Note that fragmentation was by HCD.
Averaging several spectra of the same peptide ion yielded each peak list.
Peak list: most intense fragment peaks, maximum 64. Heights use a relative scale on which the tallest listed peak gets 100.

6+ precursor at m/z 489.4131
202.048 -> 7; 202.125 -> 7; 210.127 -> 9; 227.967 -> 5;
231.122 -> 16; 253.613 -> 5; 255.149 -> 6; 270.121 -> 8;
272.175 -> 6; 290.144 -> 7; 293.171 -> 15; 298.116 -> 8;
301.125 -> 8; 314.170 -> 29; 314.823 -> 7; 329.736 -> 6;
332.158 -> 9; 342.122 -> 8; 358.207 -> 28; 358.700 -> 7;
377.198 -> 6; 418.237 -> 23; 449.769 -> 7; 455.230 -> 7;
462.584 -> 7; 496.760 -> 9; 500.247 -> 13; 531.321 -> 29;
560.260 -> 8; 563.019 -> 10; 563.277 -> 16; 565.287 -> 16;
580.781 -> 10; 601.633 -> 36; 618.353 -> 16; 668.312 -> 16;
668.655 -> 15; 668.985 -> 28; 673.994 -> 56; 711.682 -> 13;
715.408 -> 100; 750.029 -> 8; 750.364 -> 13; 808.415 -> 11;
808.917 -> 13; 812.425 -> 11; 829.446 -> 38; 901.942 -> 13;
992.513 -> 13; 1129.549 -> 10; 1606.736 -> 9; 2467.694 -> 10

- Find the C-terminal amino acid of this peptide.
  R (arginine).

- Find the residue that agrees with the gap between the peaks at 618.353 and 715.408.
  Gap 97.055: proline (P), residue mass 97.053.

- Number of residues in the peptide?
  23 residues long.

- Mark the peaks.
  290.144: y2, 301.125: int(HY), 314.170: b3, 358.207: y6++, 377.198: y9+++, 418.237: y3, 462.584: y11+++, 496.760: y8++, 500.247: b4, 531.321: y4, 565.287: y9++, 601.633: b14+++, 618.353: y5, 673.994: y15+++, 711.682: y16+++, 715.408: y6, 750.029: y17+++, 750.364: y17+++ isotope, 808.415: y13++, 808.917: y13++ isotope, 812.425: y7-NH3, 829.446: y7, 901.942: b14++, 992.513: y8, 1129.549: y9

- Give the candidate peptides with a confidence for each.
  ALEWLADIW[+15.9949]W[+15.9949]DDKKHYNPSLKDR
Certainty: 90%
Close rivals: none close

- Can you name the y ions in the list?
  y2, y3, y4, y5, y6, y7, y8, y9, y11, y13, y15, y16 and y17.

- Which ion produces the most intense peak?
  m/z 715.408 corresponds to y6, i.e. the last 6 residues (PSLKDR), charge 1+.

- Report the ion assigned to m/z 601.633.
  Identity of m/z 601.633: b14+++ - the first 14 residues (ALEWLADIWWDDKK), charge 3+.